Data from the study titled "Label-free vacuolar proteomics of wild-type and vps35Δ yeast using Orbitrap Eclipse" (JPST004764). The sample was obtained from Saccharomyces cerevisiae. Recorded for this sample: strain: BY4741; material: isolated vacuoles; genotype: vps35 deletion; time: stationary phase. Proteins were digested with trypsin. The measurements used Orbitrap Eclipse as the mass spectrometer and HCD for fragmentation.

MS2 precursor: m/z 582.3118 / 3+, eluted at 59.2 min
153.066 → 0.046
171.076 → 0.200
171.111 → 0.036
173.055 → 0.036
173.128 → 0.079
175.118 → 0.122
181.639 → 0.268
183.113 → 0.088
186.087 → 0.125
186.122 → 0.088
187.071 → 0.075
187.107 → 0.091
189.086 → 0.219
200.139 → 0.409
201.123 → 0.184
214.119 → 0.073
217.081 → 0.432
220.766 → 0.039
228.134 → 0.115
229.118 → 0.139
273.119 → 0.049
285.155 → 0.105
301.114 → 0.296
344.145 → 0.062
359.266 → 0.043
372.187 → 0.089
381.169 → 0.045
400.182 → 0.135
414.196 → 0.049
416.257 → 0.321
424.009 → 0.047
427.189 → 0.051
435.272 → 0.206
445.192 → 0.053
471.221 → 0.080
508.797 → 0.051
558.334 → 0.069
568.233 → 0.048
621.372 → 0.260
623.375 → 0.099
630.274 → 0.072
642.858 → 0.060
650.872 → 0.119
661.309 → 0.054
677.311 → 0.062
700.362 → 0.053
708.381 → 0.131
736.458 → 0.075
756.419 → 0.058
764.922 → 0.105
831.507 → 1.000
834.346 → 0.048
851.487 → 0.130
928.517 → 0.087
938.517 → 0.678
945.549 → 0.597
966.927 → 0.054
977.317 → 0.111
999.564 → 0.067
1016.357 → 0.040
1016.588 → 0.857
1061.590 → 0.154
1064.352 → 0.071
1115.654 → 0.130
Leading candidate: TDIDANVANPLK[+58.0055]FLR, probability 75%
Peak identities:
- 171.111: internal VA
- 175.118: y1
- 186.087: internal AN
- 186.122: internal NV-CO
- 187.071: internal DA
- 189.086: a2
- 201.123: internal DI-CO
- 214.119: internal NV
- 217.081: b2
- 229.118: internal DI
- 285.155: internal ANV
- 301.114: internal DAN
- 344.145: internal DID
- 400.182: internal DANV
- 414.196: internal IDAN
- 416.257: y6(2+)
- 435.272: y3
- 445.192: b4
- 508.797: y8(2+)
- 558.334: y9(2+)
- 621.372: y4
- 630.274: b6
- 650.872: y11(2+)
- 708.381: y12(2+)
- 756.419: y13-NH3(2+)
- 764.922: y13(2+)
- 831.507: y6
- 928.517: y7-NH3
- 945.549: y7
- 999.564: y8-NH3
- 1016.588: y8
- 1115.654: y9